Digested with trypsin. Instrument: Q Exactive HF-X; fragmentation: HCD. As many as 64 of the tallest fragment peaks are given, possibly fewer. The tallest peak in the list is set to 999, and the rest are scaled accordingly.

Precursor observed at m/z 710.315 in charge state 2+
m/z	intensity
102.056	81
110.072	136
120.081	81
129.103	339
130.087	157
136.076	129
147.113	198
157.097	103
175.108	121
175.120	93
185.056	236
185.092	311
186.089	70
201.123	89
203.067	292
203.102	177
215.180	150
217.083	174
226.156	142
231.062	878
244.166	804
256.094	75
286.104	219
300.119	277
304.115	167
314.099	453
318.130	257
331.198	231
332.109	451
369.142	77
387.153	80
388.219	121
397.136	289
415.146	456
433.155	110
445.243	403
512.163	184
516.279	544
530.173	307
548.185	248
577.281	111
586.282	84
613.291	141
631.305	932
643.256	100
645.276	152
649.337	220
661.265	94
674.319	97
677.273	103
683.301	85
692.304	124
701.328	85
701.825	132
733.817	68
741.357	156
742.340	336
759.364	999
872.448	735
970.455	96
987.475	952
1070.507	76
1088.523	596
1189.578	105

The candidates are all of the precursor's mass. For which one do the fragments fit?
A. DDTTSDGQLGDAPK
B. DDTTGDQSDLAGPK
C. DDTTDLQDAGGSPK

Candidate C: DDTTDLQDAGGSPK. Count of matched b and y ions: 8 for A, 8 for B and 17 for C.

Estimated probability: 0.99
Ions assigned: y1 +K 147.113; y2 +P 244.166; y3 +S 331.198; y4 +G 388.219; y5 +G 445.243; y6 +A 516.279; y7 +D 631.305; y8 +Q 759.364; y9 +L 872.448; y10 +D 987.475; y11 +T 1088.523; y12 +T 1189.578; b2 +DD 231.062; b3 +T 332.109; b4 +T 433.155; b5 +D 548.185; b6 +L 661.265; y1-H2O 129.103; y1-NH3 130.087; y2-H2O 226.156; y7-H2O 613.291; y8-H2O 741.357; y8-NH3 742.340; y10-NH3 970.455; y11-H2O 1070.507; y12-H2O^2+ 586.282; b3-H2O 314.099; b4-H2O 415.146; b5-H2O 530.173; b6-H2O 643.256; a2 203.067; a3 304.115; int SP-CO 157.097; int TT-CO 175.108; int SP 185.092; int AGG 186.089; int TT 203.102; int DT 217.083; int DTT-H2O 300.119; int DTT 318.130